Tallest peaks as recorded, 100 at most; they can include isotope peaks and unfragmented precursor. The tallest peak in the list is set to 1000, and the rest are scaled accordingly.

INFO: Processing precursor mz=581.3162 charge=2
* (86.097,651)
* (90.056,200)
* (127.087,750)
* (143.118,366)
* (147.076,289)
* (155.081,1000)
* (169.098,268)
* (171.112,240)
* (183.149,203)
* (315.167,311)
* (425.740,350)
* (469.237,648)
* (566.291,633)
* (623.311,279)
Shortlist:
  GLTGPIGPPGPAGA, confident
Theoretical neutral mass: 1160.6190 Da; Matched intensity: 91%; Backbone bonds with an ion: 7 of 13; Cleavage: one end was not made by the enzyme
Fragment annotation: 86.097: immonium L/I | 90.056: y1 | 127.087: int GP-CO | 143.118: a2 | 147.076: y2 | 155.081: int GP | 169.098: int PA | 171.112: b2 | 315.167: y4 | 469.237: y6 | 566.291: y7 | 623.311: y8

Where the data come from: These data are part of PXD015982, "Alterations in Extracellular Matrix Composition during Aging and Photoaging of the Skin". Sample organism: Homo sapiens. The protease here was trypsin. Note that the instrument was LTQ Orbitrap Velos.